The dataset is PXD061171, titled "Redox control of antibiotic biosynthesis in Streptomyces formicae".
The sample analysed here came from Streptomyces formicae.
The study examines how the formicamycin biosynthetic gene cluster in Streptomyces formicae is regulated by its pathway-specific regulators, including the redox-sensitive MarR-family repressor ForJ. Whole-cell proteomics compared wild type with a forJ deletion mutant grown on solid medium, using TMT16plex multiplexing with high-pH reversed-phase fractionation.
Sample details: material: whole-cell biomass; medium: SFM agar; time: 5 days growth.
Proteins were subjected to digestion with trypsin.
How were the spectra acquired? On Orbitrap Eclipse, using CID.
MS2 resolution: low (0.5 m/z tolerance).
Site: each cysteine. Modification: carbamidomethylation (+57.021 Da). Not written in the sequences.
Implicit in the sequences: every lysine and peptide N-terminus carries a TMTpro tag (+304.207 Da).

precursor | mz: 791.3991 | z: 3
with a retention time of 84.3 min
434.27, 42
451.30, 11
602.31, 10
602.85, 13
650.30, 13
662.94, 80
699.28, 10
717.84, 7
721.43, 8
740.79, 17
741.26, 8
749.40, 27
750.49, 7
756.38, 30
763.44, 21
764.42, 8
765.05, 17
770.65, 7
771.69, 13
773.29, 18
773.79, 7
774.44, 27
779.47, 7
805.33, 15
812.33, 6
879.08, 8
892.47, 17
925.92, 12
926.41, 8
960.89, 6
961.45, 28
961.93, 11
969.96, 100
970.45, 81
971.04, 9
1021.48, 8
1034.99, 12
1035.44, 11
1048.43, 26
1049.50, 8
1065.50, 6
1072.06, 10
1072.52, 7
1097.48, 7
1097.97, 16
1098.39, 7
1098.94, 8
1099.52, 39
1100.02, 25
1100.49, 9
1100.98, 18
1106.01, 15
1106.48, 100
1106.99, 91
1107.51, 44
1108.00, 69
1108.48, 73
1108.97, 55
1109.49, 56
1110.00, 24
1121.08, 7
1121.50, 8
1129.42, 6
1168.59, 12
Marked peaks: 451.30: y3 | 650.30: y6 | 763.44: y7 | 892.47: y8 | 1021.48: y9 | 1168.59: y10 | 662.94: y11++ | 812.33: y14++ | 969.96: y17++ | 434.27: b1 | 602.31: b3 | 749.40: b4 | 1048.43: b7 | 602.85: b8++ | 740.79: b10++ | 805.33: b11++ | 925.92: b14++ | 1034.99: b16++ | 1099.52: b17++ | 721.43: a4 | 750.49: b4 13C | 764.42: y7 13C | 1049.50: b7 13C
Putative IDs:
1. EPAFPSDRFEELGAAFER, 0.99
PTMs: only the fixed ones | Calculated monoisotopic mass: 2371.1769 Da | Precursor mass error: -0.6 ppm | Share of listed intensity explained: 34% | Order taken from the database: P2-A3, P5-D7, G13-A14